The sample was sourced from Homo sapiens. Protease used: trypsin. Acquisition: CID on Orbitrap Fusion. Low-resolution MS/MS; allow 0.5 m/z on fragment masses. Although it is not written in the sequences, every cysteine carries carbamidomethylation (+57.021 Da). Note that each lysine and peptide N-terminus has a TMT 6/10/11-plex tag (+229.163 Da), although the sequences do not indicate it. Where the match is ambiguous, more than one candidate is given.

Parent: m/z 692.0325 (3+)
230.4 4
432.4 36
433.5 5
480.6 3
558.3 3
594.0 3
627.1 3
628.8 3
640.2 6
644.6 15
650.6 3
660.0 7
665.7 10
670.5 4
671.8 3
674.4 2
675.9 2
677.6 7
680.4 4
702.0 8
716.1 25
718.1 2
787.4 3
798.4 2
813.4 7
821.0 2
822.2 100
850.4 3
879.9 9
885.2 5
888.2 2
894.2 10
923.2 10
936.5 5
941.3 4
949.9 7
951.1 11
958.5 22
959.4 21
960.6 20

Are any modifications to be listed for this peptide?
Modifications to report: none.

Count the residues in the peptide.
14 residues in total.

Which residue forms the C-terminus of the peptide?
It is arginine (R).

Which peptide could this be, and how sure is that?
SYCFTANKPDGSIR
Estimated probability: 0.99

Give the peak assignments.
y4+ = 432.4, y4+ M+1 = 433.5, y8++ = 558.3, y9++ = 594.0, b3+ = 640.2, y10++ or y6+ = 644.6, b8++ = 716.1, y11++ = 718.1, b4+ = 787.4, b10++ = 822.2, b11++ = 850.4, y13++ = 879.9, b12++ = 894.2